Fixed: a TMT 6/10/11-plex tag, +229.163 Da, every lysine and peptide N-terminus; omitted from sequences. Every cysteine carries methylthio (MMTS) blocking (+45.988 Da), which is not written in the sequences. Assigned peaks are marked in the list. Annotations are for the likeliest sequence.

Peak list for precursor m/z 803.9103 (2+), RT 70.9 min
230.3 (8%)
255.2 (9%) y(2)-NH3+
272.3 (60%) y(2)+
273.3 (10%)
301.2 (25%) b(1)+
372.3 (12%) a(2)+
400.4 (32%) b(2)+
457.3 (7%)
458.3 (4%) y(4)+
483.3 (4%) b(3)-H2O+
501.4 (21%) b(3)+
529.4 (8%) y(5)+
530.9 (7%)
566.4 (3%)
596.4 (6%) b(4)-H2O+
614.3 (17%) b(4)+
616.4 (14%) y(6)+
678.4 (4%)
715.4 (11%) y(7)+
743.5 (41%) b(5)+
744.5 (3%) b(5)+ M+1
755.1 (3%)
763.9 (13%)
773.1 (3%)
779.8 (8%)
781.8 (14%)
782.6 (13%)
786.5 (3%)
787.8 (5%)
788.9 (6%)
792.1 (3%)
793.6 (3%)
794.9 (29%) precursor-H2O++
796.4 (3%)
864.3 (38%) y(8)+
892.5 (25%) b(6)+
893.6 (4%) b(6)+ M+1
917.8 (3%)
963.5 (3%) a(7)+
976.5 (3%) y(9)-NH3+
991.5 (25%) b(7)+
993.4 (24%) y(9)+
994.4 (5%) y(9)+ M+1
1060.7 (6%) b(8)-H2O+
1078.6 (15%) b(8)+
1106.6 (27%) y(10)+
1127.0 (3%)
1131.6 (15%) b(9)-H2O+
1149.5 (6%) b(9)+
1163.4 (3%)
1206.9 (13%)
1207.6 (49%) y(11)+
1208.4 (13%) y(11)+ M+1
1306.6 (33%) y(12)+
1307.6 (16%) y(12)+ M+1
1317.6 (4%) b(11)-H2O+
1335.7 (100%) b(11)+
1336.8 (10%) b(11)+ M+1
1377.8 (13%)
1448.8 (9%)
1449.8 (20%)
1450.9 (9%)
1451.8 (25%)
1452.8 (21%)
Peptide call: AVTLECVSAGEPR
Chance of being right: 0.99
Close rivals: nothing close
Precursor error: +0.2 ppm
Cleavages seen: 10 of 12
Taxon: Homo sapiens
Observed mass: 1605.806 Da
Stretches of unproven order: G10-E11, P12-R13

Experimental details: Sample organism: Homo sapiens. The peptides come from proteins digested with trypsin. Mass spectrometer: Orbitrap Fusion Lumos. Fragmentation method: CID. Fragment m/z values are accurate only to about 0.5.